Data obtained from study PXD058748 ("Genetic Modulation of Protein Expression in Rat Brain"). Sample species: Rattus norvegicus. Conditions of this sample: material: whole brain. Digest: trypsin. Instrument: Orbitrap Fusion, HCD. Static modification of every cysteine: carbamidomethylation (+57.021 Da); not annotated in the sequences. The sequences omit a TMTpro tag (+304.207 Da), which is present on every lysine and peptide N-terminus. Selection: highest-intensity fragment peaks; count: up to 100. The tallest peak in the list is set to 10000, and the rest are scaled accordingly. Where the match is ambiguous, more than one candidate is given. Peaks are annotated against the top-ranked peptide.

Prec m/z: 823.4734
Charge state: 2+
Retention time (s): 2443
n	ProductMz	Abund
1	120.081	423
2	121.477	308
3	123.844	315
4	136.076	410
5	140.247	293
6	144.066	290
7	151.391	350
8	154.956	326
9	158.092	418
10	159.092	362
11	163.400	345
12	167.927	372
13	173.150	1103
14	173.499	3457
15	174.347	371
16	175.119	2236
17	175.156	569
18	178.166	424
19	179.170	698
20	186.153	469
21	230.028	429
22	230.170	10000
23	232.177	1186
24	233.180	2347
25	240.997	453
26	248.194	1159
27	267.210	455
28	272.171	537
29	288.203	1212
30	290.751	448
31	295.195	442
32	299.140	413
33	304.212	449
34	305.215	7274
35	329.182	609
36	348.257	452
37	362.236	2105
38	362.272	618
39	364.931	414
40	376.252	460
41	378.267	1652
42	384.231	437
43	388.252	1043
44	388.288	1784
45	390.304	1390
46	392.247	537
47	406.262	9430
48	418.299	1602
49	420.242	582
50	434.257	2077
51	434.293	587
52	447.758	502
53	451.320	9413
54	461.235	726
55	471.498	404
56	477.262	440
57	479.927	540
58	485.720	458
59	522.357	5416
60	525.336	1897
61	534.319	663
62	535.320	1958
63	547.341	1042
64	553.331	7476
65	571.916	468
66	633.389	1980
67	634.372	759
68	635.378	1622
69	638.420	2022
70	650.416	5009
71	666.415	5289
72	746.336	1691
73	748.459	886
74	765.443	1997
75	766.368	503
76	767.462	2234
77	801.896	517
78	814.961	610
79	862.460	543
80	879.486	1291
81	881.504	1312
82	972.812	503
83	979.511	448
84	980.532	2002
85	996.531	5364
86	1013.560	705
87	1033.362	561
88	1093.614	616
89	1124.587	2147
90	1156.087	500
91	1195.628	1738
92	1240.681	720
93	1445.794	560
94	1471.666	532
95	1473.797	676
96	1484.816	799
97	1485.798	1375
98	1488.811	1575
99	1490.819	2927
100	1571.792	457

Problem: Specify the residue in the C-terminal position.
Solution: K = lysine.

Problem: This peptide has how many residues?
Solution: Length: 9 residues.

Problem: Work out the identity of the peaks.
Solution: y1+ (451.320), y2+ (522.357), y3+ (650.416), y4+ (765.443), y5+ (879.486), y6+ (980.532), y7+ (1093.614), y8+ (1240.681), b1+ (406.262), b2+ (553.331), b3+ (666.415), b4+ (767.462), b5+ (881.504), b6+ (996.531), b7+ (1124.587), b8+ (1195.628), y1-NH3+ (434.293), y3-NH3+ (633.389), y5-NH3+ (862.460), b2-H2O+ (535.320), b6-NH3+ (979.511), a1+ (378.267), a2+ (525.336), a3+ (638.420), parent-NH3++ (814.961), LTN internal (329.182), immonium F (120.081), cleaved tag (305.215)

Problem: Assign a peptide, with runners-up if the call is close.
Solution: TFLTNDQAK
Estimated confidence: 0.99

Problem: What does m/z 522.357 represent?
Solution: m/z 522.357 is labelled y2+, which refers to the last 2 residues (AK), charge 1+.

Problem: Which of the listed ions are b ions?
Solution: b1, b2, b3, b4, b5, b6, b7 and b8.

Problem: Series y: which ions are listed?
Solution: y1, y2, y3, y4, y5, y6, y7 and y8.

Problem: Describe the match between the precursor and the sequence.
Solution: Error in ppm: -0.6 (calculated m/z 823.4739).